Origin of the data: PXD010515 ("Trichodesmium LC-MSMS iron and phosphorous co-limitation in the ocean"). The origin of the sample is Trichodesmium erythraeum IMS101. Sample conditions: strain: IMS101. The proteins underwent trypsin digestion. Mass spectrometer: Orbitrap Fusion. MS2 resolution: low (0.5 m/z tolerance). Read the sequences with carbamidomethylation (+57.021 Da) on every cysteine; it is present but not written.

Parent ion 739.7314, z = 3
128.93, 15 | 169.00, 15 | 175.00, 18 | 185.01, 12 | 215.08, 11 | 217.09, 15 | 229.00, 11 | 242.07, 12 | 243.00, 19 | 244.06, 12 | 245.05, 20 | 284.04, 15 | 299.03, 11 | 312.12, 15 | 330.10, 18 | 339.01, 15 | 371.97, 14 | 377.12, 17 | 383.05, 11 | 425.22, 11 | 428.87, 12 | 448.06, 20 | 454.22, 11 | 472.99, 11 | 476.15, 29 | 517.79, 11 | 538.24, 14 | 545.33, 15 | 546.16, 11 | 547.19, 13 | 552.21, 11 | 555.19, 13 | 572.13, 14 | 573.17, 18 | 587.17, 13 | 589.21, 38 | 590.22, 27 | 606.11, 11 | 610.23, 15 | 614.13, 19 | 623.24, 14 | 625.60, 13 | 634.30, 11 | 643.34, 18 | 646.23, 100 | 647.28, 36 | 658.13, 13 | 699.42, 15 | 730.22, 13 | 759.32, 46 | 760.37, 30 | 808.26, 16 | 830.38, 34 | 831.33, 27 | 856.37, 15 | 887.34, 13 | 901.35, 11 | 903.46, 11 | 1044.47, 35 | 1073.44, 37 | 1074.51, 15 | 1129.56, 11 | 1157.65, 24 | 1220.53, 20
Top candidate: LESIESPIQFGDAALGLVTTR
Confidence: 99%
Mods: none | Formula: C98H161N25O33 | Theoretical neutral mass: 2216.1689 Da | Cleavages seen: 13 of 20 | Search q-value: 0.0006 | Protein: Microcompartments protein (Tery_3846, Q10XY6) | Location: 10-30 | Observed mass: 2216.172 Da
Fragment ions: [(646.23, "y6"), (759.32, "y7"), (589.21, "y5"), (1073.44, "y11"), (647.28, "y6 M+1"), (830.38, "y8"), (476.15, "y4"), (1220.53, "y12"), (243.00, "b2"), (573.17, "b10++"), (175.00, "y1"), (330.10, "b3"), (377.12, "y3"), (312.12, "b3-H2O"), (1074.51, "y11 M+1"), (572.13, "b5"), (730.22, "b14++"), (901.35, "y9"), (215.08, "a2")]